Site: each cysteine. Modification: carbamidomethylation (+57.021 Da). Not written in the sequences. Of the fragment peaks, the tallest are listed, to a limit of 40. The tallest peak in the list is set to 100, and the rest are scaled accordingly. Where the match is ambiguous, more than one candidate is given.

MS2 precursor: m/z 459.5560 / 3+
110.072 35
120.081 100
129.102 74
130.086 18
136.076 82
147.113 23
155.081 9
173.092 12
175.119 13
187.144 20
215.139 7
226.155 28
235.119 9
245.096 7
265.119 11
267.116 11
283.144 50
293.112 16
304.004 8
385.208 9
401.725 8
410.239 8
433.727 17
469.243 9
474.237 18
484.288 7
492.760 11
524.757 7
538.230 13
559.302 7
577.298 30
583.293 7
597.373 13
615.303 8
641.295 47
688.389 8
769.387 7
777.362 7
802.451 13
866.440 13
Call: FYEAPKPM[+15.9949]YSK (99%)
Mods: oxidation on M8; Molecular formula: C65H93N13O18S; Precursor error: -1.5 ppm; Explained intensity: 70%; Species: Helicobacter cinaedi; Observed mass: 1375.646 Da; Order taken from the database: Y2-E3, P7-S10
What each peak is: 147.113 -> y1; 641.295 -> y5; 769.387 -> y6; 866.440 -> y7; 433.727 -> y7^2; 469.243 -> y8^2; 615.303 -> y10^2; 129.102 -> y1-18; 130.086 -> y1-17; 577.298 -> y5-64; 401.725 -> y7-64^2; 524.757 -> y9-18^2; 583.293 -> y10-64^2; 283.144 -> a2; 226.155 -> int. PK; 245.096 -> int. PM[+15.9949]; 265.119 -> int. YE-28; 293.112 -> int. YE; 120.081 -> immonium F; 136.076 -> immonium Y

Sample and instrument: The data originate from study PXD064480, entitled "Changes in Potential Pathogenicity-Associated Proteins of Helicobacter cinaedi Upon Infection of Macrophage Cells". Organism: Helicobacter cinaedi CCUG 18818 = ATCC BAA-847. Protein cleavage by trypsin. Spectra were acquired on Q Exactive HF.